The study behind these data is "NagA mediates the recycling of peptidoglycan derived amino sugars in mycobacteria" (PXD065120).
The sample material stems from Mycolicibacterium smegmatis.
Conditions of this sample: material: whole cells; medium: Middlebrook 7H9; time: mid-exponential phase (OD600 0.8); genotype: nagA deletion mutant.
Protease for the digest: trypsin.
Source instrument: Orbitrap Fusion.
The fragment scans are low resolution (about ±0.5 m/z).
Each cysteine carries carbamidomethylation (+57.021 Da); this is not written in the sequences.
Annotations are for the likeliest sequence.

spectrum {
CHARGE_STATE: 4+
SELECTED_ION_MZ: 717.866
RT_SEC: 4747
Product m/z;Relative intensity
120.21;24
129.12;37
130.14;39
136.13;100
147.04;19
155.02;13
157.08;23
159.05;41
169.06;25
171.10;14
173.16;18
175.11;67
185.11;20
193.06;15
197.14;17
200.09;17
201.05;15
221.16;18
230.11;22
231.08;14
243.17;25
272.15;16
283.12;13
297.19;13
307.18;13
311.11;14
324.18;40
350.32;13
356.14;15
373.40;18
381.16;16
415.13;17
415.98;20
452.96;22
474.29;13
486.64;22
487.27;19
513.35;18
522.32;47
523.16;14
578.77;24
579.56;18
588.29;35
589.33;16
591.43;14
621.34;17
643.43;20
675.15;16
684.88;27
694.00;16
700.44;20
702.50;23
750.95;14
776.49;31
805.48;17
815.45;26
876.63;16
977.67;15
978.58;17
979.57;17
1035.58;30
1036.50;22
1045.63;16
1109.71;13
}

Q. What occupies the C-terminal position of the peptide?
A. Arginine [R].

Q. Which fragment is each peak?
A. 175.11 y1, 373.40 y3, 474.29 y4, 588.29 y5, 815.45 y7, 978.58 y8, 1035.58 y9, 324.18 b2, 776.49 b6, 522.32 b9 2+, 578.77 b10 2+, 643.43 b11 2+, 694.00 b12 2+, 157.08 y1-H2O, 684.88 b12-H2O 2+, 120.21 Imm-F, 136.13 Imm-Y, 159.05 Imm-W, 589.33 y5 isotope, 1036.50 y9 isotope

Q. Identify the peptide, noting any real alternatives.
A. WHVDHTPVAIETQATFGYVQNTVVR
Assignment confidence: almost certain, 99%
Not ruled out: nothing close

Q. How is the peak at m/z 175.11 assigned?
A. The signal at m/z 175.11 is annotated y1: the last residue (R), charge 1+.

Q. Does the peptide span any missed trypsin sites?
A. No missed sites.

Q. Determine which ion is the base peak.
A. Ion: Imm-Y. m/z: 136.13. Corresponds to the immonium ion of tyrosine.

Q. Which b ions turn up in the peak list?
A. b2, b6, b9, b10, b11 and b12.